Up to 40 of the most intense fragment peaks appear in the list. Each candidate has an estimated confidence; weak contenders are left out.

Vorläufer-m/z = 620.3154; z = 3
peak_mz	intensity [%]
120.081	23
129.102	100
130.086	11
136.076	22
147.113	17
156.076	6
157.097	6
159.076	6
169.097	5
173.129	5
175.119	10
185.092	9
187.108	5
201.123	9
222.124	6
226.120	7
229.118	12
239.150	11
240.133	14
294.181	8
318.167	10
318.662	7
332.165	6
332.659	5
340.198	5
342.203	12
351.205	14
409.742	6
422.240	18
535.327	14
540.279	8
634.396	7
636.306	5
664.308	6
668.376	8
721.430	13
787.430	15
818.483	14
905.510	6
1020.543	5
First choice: QKETGHSADSPSVLAGFK, secure
Formula: C80H127N23O28 | Mass error: +1.2 ppm | Explained intensity: 68% | Bonds covered: 10 of 17 | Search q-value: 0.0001 | Protein: Cytochrome c oxidase subunit 4, mitochondrial (AA0117_g8911, A0A177DBN9) | Observed mass: 1857.924 Da | Cleavage: one end was not made by the enzyme
Ions assigned: 120.081 is b2-H2O^2+ | 129.102 is y1-H2O | 130.086 is y1-NH3 | 147.113 is y1 | 159.076 is TG internal | 169.097 is SV-H2O internal | 185.092 is b3-NH3^2+ | 187.108 is SV internal | 239.150 is b2-H2O | 240.133 is b2-NH3 | 294.181 is y2 | 332.165 is b6-H2O^2+ | 332.659 is b6-NH3^2+ | 351.205 is y3 | 409.742 is y8^2+ | 422.240 is y4 | 535.327 is y5 | 634.396 is y6 | 664.308 is b6-NH3 | 721.430 is y7 | 818.483 is y8 | 905.510 is y9 | 1020.543 is y10

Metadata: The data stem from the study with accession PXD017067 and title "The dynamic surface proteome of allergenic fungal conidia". Sample conditions: organism: Alternaria alternata; material: resting conidia. The proteins were cleaved with trypsin. Spectrometer: Q Exactive.